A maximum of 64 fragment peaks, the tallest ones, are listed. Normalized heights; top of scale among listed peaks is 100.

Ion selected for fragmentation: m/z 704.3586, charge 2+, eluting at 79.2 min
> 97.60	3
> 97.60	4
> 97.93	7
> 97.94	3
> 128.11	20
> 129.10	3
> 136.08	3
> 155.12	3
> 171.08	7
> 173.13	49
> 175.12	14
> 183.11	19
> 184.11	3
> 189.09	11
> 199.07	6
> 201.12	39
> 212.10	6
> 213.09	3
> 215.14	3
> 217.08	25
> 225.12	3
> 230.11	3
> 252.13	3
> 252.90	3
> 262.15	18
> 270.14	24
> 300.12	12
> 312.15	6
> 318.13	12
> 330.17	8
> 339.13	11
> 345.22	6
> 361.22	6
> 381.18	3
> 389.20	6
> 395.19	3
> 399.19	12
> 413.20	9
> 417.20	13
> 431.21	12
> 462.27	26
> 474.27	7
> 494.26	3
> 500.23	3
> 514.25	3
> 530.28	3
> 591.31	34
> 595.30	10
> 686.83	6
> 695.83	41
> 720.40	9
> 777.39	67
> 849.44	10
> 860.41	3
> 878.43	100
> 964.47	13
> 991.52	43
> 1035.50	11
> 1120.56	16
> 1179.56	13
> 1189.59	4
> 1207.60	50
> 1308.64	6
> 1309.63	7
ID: VTSELTWETVSR - secure
Modified residues: none; Precursor mass error: -1.1 ppm; Explained intensity: 74%; Backbone bonds with an ion: 11 of 11; Measured neutral mass: 1406.703 Da; Order not shown by the fragments: none
Peak annotations: internal TS-H2O at 171.08 | a(2) at 173.13 | y(1) at 175.12 | b(2)-H2O at 183.11 | internal TS at 189.09 | internal SE-H2O at 199.07 | b(2) at 201.12 | internal LT at 215.14 | internal SE at 217.08 | y(2) at 262.15 | b(3)-H2O at 270.14 | internal TSE-H2O at 300.12 | internal SEL-H2O at 312.15 | internal TSE at 318.13 | internal SEL at 330.17 | y(3) at 361.22 | y(6)^2+ at 389.20 | b(4)-H2O at 399.19 | b(4) at 417.20 | y(7)-NH3^2+ at 431.21 | y(4) at 462.27 | b(5) at 530.28 | y(5) at 591.31 | y(10)-H2O^2+ at 595.30 | y(6) at 777.39 | y(7) at 878.43 | y(8) at 991.52 | y(9) at 1120.56 | y(10)-H2O at 1189.59 | y(10) at 1207.60 | y(11) at 1308.64

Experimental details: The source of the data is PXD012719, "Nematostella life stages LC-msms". The sample originates from Nematostella vectensis. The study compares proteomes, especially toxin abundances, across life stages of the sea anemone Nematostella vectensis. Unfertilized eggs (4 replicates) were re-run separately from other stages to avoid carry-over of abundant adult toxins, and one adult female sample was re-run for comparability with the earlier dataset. The proteins were cleaved with trypsin. Measured on Q Exactive (HCD).